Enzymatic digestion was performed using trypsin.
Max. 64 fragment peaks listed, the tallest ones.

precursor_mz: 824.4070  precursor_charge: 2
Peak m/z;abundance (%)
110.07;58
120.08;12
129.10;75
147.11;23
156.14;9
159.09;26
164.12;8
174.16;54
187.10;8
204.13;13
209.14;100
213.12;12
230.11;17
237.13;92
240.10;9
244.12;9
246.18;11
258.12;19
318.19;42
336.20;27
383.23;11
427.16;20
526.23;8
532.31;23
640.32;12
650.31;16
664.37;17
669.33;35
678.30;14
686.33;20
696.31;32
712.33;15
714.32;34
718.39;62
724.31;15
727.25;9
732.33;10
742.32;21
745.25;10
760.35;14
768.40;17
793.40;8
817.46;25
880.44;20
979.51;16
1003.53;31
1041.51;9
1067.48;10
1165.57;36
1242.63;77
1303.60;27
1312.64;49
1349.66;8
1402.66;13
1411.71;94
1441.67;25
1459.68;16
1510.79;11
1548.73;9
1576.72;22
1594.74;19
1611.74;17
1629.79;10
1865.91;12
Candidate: HVVFGEVSEGM(ox)DVVK (prob. 90%)
Mods: oxidation on M11
Error: +1.2 ppm
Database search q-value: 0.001
Observed mass: 1646.799 Da
Residues whose order the peaks leave open: H1-V2, F4-E6, S8-G10, M11-V13, V14-K15
Peak annotations: immonium H = 110.07 | immonium F = 120.08 | a2 = 209.14 | b2 = 237.13 | y2 = 246.18 | b3-H2O = 318.19 | b3 = 336.20 | b6 = 669.33 | b7 = 768.40 | b10 = 1041.51